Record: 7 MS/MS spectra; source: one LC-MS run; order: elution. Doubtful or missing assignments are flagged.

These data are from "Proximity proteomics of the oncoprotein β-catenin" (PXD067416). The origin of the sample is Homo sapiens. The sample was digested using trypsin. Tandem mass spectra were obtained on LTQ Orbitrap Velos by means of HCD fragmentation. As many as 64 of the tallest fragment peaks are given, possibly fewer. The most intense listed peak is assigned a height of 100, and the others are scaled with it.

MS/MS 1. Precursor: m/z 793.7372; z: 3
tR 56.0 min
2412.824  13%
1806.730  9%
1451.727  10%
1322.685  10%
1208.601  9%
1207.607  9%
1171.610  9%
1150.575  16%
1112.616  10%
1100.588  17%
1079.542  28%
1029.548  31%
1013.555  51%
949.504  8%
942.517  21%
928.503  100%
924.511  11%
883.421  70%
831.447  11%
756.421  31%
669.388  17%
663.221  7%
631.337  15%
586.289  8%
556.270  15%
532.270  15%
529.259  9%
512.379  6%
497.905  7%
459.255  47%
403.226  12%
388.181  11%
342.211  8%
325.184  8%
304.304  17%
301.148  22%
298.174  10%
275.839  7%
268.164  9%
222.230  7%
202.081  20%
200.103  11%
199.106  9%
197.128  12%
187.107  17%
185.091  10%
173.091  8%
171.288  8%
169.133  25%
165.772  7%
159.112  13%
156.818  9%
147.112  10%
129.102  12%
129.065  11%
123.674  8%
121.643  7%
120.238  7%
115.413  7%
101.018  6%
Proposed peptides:
  NSVERPAEPVAGAATPSLVEQQK selected as M+1 (confidence 90%)
Interpreted peaks:
* 129.065 = int(AG)
* 129.102 = y1-18
* 147.112 = y1
* 159.112 = int(SV-28)
* 169.133 = int(PV-28)
* 173.091 = int(AT)
* 185.091 = int(PS)
* 187.107 = int(SV)
* 197.128 = int(PV)
* 199.106 = int(TP)
* 200.103 = int(AGA)
* 202.081 = b2
* 268.164 = int(PVA)
* 298.174 = int(PSL)
* 301.148 = b3
* 325.184 = int(PVAG)
* 403.226 = y3
* 532.270 = y4
* 586.289 = b5
* 631.337 = y5
* 831.447 = y7
* 883.421 = b8
* 928.503 = y8
* 1029.548 = y9
* 1079.542 = b10
* 1100.588 = y10
* 1150.575 = b11
* 1171.610 = y11
* 1207.607 = b12
* 1208.601 = b12 iso1

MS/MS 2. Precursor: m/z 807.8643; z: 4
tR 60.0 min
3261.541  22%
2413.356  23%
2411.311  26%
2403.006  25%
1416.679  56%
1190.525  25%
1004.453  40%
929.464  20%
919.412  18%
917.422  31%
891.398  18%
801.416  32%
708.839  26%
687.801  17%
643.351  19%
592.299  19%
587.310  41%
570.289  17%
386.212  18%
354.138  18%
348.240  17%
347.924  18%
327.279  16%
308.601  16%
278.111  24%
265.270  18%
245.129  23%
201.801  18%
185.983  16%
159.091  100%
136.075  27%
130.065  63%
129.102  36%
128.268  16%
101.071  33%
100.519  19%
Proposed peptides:
  KNASSVSQDSWEQN[Deamidated]YSPGEGFQSAKENPR (confidence 70%)
  KNASSVSQDSWEQNYSPGEGFQSAKENPR selected as M+1 (confidence 20%)
  something unlisted (confidence 10%)
Either deamidation, or the instrument picked a heavier isotope.
Interpreted peaks, assuming the first:
* 101.071 = immonium Q
* 136.075 = immonium Y
* 159.091 = immonium W
* 386.212 = y3
* 570.289 = b6-17
* 587.310 = b6
* 643.351 = y5
* 708.839 = y13^2
* 801.416 = y7
* 891.398 = y16^2
* 917.422 = b9
* 929.464 = y8
* 1004.453 = b10
* 1190.525 = b11
* 1416.679 = y13

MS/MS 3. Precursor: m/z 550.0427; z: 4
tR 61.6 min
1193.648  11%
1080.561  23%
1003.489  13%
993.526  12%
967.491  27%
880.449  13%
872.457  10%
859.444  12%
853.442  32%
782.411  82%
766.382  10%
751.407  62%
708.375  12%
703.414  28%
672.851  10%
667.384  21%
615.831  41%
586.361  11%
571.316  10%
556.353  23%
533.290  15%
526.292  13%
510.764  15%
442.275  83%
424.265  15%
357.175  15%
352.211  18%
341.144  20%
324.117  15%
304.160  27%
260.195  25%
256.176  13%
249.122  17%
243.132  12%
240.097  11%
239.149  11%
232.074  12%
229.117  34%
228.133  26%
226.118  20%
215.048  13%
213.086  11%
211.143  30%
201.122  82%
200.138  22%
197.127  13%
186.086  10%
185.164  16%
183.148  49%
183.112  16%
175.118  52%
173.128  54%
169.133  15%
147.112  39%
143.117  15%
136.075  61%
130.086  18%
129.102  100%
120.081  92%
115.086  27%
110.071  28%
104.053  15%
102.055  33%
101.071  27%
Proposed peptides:
  VRVSPQDANPLMAN[Deamidated]GTLTRR (confidence 90%)
Interpreted peaks:
* 101.071 = immonium Q
* 104.053 = immonium M
* 120.081 = b2-17^2
* 175.118 = y1
* 239.149 = b2-17
* 256.176 = b2
* 341.144 = int(PQD)
* 352.211 = y6^2
* 424.265 = b4-18
* 442.275 = b4
* 510.764 = y9^2
* 615.831 = y11^2
* 667.384 = b6
* 672.851 = y12^2
* 703.414 = y6
* 708.375 = y13^2
* 782.411 = b7
* 853.442 = b8
* 872.457 = y8-17
* 967.491 = b9
* 1003.489 = y9-17

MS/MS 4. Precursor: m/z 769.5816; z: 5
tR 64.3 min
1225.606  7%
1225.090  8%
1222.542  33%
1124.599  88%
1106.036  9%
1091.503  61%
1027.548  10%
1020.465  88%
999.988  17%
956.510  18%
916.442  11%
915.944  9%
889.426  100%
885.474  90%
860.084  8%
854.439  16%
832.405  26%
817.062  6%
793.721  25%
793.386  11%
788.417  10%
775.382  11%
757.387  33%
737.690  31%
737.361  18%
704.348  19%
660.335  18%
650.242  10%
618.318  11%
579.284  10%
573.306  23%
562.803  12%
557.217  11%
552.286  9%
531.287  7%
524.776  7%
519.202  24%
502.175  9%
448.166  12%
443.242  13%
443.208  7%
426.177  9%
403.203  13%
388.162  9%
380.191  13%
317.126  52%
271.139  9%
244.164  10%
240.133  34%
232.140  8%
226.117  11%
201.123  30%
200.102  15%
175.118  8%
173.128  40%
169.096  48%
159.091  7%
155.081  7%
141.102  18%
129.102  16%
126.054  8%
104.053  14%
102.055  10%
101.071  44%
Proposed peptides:
  SLPQGHFQERPETHSVPAPGGPAAQAAPAAPGLSLGEGR selected as M+1 (confidence 15%)
  SLPQGHFQERPETHSVPAPGGPAAQ[Deamidated]AAPAAPGLSLGEGR (confidence 10%)
  SLPQGHFQ[Deamidated]ERPETHSVPAPGGPAAQAAPAAPGLSLGEGR (confidence 5%)
  SLPQ[Deamidated]GHFQERPETHSVPAPGGPAAQAAPAAPGLSLGEGR (confidence 5%)
  something unlisted (confidence 65%)
Interpreted peaks, assuming the first:
* 101.071 = immonium Q
* 102.055 = immonium E
* 173.128 = a2
* 175.118 = y1
* 201.123 = b2
* 226.117 = int(APG)
* 232.140 = y2
* 240.133 = int(PAA)
* 271.139 = int(AAQ)
* 380.191 = int(PAPGG)
* 443.242 = y9^2
* 531.287 = y5
* 562.803 = y12^2
* 618.318 = y6
* 737.361 = b21^3
* 737.690 = b21^3 iso1
* 788.417 = y8
* 793.386 = b23^3
* 793.721 = b23^3 iso1
* 817.062 = b24^3
* 885.474 = y9
* 915.944 = b16^2
* 916.442 = b16^2 iso1
* 956.510 = y10
* 999.988 = b18^2
* 1027.548 = y11
* 1124.599 = y12
* 1225.090 = b24^2
* 1225.606 = b24^2 iso1

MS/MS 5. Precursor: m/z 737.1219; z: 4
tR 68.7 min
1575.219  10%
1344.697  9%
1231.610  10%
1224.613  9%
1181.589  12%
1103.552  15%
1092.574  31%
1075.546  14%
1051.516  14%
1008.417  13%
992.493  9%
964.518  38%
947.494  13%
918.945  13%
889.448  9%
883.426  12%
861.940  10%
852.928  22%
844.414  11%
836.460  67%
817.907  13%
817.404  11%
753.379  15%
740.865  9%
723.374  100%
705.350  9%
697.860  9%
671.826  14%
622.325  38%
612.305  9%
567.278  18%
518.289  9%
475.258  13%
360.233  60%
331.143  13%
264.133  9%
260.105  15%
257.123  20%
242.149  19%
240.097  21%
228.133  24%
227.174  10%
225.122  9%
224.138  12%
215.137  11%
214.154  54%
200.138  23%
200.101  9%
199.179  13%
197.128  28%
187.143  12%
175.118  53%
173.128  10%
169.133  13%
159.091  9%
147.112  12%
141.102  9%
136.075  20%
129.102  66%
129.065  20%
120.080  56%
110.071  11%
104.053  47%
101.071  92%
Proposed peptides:
  QLFYKRPDFAQQQAMQQLTFDGKR selected as M+1 (confidence 55%)
  QLFYKRPDFAQQ[Deamidated]QAMQQLTFDGKR (confidence 15%)
  QLFYKRPDFAQQQ[Deamidated]AMQQLTFDGKR (confidence 15%)
  something unlisted (confidence 15%)
Interpreted peaks, assuming the first:
* 101.071 = a1
* 104.053 = immonium M
* 120.080 = immonium F
* 136.075 = immonium Y
* 159.091 = y4^3
* 175.118 = y1
* 187.143 = int(LT-28)
* 197.128 = int(LT-18)
* 200.101 = int(AQ)
* 214.154 = a2
* 215.137 = int(LT)
* 224.138 = b2-18
* 225.122 = b2-17
* 242.149 = b2
* 257.123 = int(QQ)
* 260.105 = int(MQ)
* 331.143 = int(QAM)
* 360.233 = y3
* 475.258 = y4
* 612.305 = y10^2
* 622.325 = y5
* 697.860 = b11^2
* 723.374 = y6
* 753.379 = b12-17^2
* 817.404 = b13-17^2
* 817.907 = b13-17^2 iso1
* 852.928 = b14-17^2
* 947.494 = y8-17
* 964.518 = y8
* 1075.546 = y9-17
* 1092.574 = y9

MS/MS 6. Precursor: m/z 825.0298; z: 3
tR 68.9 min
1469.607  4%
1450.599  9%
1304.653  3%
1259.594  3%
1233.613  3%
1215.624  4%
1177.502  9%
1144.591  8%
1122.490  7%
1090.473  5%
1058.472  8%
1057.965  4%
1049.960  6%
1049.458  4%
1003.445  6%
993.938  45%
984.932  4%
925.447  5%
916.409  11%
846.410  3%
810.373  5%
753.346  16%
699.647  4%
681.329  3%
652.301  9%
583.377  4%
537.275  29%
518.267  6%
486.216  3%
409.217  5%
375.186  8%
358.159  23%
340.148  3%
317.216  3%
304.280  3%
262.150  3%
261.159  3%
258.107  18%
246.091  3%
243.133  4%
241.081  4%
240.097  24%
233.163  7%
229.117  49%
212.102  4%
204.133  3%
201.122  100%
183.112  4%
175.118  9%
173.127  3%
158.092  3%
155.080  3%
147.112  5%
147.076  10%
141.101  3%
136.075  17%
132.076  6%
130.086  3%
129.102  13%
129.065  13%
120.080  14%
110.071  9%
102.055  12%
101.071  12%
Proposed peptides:
  DLEQPTYRYESSSYTDQFSR selected as M+1 (confidence 90%)
Interpreted peaks:
* 101.071 = immonium Q
* 102.055 = immonium E
* 120.080 = immonium F
* 136.075 = immonium Y
* 158.092 = y1-17
* 175.118 = y1
* 201.122 = a2
* 229.117 = b2
* 240.097 = int(EQ-18)
* 243.133 = int(LE)
* 258.107 = int(EQ)
* 262.150 = y2
* 340.148 = b3-18
* 358.159 = b3
* 409.217 = y3
* 486.216 = b4
* 518.267 = int(PTYR)
* 537.275 = y4
* 652.301 = y5
* 681.329 = int(PTYRY)
* 753.346 = y6
* 810.373 = int(PTYRYE)
* 916.409 = y7
* 984.932 = y16-18^2
* 993.938 = y16^2
* 1049.458 = y17-17^2
* 1049.960 = y17-17^2 iso1
* 1057.965 = y17^2
* 1058.472 = y17^2 iso1
* 1090.473 = y9
* 1122.490 = y18^2
* 1177.502 = y10

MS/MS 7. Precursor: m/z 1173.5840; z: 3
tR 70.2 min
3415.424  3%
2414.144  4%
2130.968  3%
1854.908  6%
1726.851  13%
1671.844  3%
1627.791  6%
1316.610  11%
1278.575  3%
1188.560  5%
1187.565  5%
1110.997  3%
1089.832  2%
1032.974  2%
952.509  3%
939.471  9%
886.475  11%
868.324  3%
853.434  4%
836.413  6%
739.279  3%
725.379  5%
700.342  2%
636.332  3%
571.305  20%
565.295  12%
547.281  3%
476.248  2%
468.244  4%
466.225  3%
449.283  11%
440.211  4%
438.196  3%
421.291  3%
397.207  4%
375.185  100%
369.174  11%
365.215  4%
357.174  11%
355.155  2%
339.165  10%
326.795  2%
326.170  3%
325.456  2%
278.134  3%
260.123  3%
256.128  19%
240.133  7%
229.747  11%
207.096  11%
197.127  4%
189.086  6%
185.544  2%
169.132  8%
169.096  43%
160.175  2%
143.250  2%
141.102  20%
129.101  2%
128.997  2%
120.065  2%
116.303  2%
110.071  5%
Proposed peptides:
  VLVHPPQDGEDEPTLVQKEPVEAAPAAEPVPAST selected as M+1 (confidence 85%)
  something unlisted (confidence 15%)
Interpreted peaks:
* 110.071 = immonium H
* 120.065 = y1
* 141.102 = int(AP-28)
* 169.096 = int(AP)
* 169.132 = int(PV-28)
* 189.086 = y2-18
* 197.127 = int(PV)
* 207.096 = y2
* 240.133 = int(AAP)
* 256.128 = int(PAS)
* 260.123 = y3-18
* 278.134 = y3
* 326.170 = int(EPV)
* 357.174 = y4-18
* 365.215 = int(PVPA)
* 369.174 = int(EAAP)
* 375.185 = y4
* 397.207 = int(PVEA)
* 421.291 = a4
* 438.196 = int(PPQD)
* 449.283 = b4
* 466.225 = int(PAAEP)
* 468.244 = int(PVEAA)
* 565.295 = int(PVEAAP)
* 571.305 = y6
* 700.342 = y7
* 886.475 = b8
* 939.471 = y10
* 1187.565 = b11
* 1188.560 = b11 iso1
* 1316.610 = b12
* 1627.791 = b15
* 1726.851 = b16
* 1854.908 = b17